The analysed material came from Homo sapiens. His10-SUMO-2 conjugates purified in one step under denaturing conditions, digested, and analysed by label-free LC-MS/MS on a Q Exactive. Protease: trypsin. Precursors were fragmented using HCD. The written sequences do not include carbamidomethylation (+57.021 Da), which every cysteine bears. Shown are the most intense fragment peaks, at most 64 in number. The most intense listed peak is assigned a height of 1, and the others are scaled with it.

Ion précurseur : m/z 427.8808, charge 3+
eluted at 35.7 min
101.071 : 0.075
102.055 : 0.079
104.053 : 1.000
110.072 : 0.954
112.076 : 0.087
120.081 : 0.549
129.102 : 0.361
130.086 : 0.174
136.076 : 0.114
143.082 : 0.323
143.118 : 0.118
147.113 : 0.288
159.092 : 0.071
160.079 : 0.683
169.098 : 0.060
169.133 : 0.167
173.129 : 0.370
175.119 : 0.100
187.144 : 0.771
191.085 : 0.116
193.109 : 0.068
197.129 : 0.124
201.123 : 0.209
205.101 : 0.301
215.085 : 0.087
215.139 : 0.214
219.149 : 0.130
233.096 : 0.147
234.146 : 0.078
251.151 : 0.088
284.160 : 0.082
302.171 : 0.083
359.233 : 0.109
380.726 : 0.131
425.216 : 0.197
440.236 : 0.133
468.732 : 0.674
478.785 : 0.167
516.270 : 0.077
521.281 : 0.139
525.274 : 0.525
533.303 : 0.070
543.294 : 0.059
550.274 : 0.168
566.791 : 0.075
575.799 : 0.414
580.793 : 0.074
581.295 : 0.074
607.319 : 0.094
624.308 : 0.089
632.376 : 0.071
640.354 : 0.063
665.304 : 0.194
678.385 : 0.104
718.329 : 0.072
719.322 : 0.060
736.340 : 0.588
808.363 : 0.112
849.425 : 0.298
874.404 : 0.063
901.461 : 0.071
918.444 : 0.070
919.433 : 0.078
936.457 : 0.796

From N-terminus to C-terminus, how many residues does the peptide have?
Number of residues: 11.

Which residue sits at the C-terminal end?
K, that is, lysine.

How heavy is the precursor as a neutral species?
By the relation M = (m/z − 1.00728) × 3, M is 1280.621 Da.

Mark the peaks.
147.113  y1
234.146  y2
550.274  y4
665.304  y5
736.340  y6
849.425  y7
425.216  y7^2+
936.457  y8
468.732  y8^2+
525.274  y9^2+
575.799  y10^2+
233.096  b2
129.102  y1-H2O
130.086  y1-NH3
718.329  y6-H2O
918.444  y8-H2O
919.433  y8-NH3
516.270  y9-H2O^2+
566.791  y10-H2O^2+
215.085  b2-H2O
205.101  a2
173.129  LS-CO internal
187.144  TL-CO internal
197.129  TL-H2O internal
201.123  LS internal
215.139  TL internal
284.160  TLS-H2O internal
302.171  TLS internal
104.053  imm M

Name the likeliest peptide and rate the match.
MTLSLADRCSK (confidence 0.99)

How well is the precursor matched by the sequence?
The m/z calculates to 427.8812, so the error is -0.9 ppm.

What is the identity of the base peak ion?
Ion: imm M. m/z: 104.053. Corresponds to the immonium ion of methionine.

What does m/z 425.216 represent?
At m/z 425.216 the ion is y7^2+, which denotes the last 7 residues (LADRCSK), charge 2+.

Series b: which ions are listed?
b2.